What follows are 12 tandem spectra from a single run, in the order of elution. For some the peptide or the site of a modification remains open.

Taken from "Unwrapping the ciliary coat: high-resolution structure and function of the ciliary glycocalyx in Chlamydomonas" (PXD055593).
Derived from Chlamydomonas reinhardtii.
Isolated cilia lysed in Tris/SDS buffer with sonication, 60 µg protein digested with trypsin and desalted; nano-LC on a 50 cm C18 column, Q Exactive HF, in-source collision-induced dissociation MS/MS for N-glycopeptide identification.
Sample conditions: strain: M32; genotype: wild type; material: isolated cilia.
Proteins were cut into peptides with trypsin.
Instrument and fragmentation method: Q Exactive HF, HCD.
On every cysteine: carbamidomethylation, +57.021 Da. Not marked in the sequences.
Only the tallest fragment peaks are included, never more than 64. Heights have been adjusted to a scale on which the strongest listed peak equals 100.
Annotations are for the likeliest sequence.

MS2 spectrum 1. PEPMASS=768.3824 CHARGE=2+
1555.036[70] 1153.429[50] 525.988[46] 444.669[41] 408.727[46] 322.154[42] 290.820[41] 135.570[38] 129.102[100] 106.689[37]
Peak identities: no ion series assigned
Potential peptides: unidentified

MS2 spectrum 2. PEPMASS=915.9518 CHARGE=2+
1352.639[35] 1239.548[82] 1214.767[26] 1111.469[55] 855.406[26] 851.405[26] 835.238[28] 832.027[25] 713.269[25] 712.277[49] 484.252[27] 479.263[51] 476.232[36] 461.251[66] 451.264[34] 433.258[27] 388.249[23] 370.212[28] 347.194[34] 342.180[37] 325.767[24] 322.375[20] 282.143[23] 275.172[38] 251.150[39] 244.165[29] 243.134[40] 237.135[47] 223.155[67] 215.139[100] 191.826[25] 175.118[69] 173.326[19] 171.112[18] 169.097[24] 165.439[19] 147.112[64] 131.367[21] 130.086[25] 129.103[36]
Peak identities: no ion series assigned
Potential peptides: unknown

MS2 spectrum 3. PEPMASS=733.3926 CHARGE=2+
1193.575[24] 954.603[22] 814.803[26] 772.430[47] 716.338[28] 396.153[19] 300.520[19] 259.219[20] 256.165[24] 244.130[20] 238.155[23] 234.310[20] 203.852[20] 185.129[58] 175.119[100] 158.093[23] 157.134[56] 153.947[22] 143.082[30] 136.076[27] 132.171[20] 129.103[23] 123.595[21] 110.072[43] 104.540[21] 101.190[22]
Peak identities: no ion series assigned
Potential peptides: no confident match

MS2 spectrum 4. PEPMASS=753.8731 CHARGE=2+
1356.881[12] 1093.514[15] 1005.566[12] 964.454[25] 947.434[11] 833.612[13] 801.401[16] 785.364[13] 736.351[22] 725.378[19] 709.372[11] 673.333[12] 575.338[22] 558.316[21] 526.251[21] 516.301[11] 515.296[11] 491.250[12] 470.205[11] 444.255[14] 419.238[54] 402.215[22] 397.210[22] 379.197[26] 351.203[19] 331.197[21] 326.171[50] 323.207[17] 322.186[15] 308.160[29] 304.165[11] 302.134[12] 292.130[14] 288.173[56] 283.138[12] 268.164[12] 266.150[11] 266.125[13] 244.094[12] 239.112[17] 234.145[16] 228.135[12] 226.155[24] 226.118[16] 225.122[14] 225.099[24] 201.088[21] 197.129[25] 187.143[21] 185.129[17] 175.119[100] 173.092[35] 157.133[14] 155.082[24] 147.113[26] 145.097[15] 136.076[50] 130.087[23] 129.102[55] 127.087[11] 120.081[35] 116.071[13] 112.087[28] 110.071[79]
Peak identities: imm. R-NH3 (112.087) | imm. F (120.081) | imm. Y (136.076) | int TA-CO (145.097) | int TA-H2O (155.082) | int TA (173.092) | y1 (175.119) | a2 (197.129) | int AE (201.088) | b2 (225.122) | int QD (244.094) | int YQ (292.130) | int TAE (302.134) | b3-H2O (308.160) | y2 (322.186) | b3 (326.171) | b4-H2O (379.197) | b4 (397.210) | y3-NH3 (402.215) | y3 (419.238) | y7²⁺ (491.250) | b5 (526.251) | y4-NH3 (558.316) | y4 (575.338) | y5-NH3 (673.333) | y6-NH3 (801.401) | y7-NH3 (964.454) | y8-NH3 (1093.514)
Potential peptides:
  (pyro)-QLTAEYQDRPFR, firm, 99%

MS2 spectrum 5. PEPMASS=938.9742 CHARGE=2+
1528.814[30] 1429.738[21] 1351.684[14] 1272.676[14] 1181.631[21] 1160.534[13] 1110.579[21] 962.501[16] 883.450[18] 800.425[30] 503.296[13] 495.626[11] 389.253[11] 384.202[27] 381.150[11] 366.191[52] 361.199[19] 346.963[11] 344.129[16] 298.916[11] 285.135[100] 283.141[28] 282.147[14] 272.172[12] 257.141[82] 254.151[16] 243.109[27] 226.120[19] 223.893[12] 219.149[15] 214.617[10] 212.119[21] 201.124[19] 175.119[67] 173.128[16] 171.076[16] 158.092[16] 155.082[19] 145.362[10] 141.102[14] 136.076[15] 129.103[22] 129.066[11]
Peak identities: y1-NH3 (158.092) | int VT-CO (173.128) | y1 (175.119) | int VT (201.124) | a2 (257.141) | int PNA (283.141) | b2 (285.135) | b3-H2O (366.191) | b3 (384.202) | y3 (389.253) | y7 (800.425) | b10-CH4SO (1110.579) | y11-CH4SO (1181.631) | y13-CH4SO (1429.738) | y14-CH4SO (1528.814)
Potential peptides:
  HFVTFAVQM(ox)PNAEITR, tentative, 60%

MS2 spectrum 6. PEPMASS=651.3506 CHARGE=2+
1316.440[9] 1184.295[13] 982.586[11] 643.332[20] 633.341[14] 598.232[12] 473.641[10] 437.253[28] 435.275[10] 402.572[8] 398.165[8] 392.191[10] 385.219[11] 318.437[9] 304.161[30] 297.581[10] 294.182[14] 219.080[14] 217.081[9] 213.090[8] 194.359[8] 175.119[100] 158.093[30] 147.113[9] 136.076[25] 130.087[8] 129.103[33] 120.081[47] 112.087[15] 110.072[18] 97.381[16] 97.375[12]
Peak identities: no ion series assigned
Potential peptides: unassigned

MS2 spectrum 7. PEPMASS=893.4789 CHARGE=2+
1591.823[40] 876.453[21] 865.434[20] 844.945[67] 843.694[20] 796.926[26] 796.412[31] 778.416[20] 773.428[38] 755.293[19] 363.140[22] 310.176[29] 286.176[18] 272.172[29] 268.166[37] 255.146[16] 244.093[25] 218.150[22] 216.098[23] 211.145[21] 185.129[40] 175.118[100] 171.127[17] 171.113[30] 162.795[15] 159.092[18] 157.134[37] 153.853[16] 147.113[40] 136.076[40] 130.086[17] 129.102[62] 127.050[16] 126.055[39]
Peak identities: no ion series assigned
Potential peptides: no reliable match

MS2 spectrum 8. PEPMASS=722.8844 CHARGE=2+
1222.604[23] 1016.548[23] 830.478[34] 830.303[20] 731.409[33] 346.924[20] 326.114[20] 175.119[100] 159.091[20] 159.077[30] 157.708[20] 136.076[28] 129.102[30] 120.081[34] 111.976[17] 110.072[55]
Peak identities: a2 (129.102) | int GT (159.077) | imm. W (159.091) | y1 (175.119) | y6 (731.409) | y7 (830.478) | y8 (1016.548)
Potential peptides:
  VGTGNWVITLNDR, good, 90%

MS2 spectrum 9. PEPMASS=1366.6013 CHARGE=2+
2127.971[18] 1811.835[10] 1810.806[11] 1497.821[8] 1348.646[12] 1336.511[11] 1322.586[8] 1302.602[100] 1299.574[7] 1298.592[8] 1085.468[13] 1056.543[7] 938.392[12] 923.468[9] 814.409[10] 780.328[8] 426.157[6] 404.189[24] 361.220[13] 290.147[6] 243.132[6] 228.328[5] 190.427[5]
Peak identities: no ion series assigned
Potential peptides: no confident match

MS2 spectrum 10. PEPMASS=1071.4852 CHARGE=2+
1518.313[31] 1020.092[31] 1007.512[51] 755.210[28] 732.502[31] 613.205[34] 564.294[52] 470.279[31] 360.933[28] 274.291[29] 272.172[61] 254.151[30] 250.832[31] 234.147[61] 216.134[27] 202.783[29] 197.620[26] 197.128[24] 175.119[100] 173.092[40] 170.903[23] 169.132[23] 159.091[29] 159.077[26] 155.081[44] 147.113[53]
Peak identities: no ion series assigned
Potential peptides: unknown

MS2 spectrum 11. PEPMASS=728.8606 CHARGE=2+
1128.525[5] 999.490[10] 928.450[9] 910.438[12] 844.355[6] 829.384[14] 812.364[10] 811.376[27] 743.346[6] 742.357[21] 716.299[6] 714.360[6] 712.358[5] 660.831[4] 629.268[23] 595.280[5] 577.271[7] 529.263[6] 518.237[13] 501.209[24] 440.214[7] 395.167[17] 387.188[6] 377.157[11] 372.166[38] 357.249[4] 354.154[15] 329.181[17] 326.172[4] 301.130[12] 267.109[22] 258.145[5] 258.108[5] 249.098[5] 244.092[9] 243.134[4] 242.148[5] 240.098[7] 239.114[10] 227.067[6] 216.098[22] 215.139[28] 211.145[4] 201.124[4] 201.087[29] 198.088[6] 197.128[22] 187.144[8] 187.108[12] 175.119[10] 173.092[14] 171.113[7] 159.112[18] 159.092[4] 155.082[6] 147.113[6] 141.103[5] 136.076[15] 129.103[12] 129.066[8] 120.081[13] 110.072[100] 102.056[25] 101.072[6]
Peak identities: imm. H (110.072) | imm. W (159.092) | b2 (171.113) | y1 (175.119) | b3 (242.148) | y5 (629.268) | y6 (716.299) | y7-H2O (811.376) | y7-NH3 (812.364) | y7 (829.384)
Potential peptides:
  VAAAGWALSSDHDR selected as M+1, speculative, 30%
  ASVAEARPEQDQR, speculative, 25%

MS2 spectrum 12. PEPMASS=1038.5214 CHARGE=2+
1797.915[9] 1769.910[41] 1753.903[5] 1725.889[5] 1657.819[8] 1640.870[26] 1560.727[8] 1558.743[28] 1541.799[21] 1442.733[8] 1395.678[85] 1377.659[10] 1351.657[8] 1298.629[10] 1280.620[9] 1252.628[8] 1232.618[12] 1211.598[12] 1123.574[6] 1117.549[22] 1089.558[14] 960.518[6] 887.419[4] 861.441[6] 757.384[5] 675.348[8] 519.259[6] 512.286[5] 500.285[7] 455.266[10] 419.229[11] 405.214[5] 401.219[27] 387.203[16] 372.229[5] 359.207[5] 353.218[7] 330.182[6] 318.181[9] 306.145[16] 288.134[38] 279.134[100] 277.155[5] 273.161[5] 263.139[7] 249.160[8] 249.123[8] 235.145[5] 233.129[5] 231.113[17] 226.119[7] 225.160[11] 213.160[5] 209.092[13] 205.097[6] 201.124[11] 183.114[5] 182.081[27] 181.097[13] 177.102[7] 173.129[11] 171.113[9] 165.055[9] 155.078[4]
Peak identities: b5 (455.266) | b6 (512.286) | y10 (1089.558) | b13 (1232.618)
Potential peptides:
  VGQGLGTAM(ox)RTGSPMRSPTR, tentative, 55%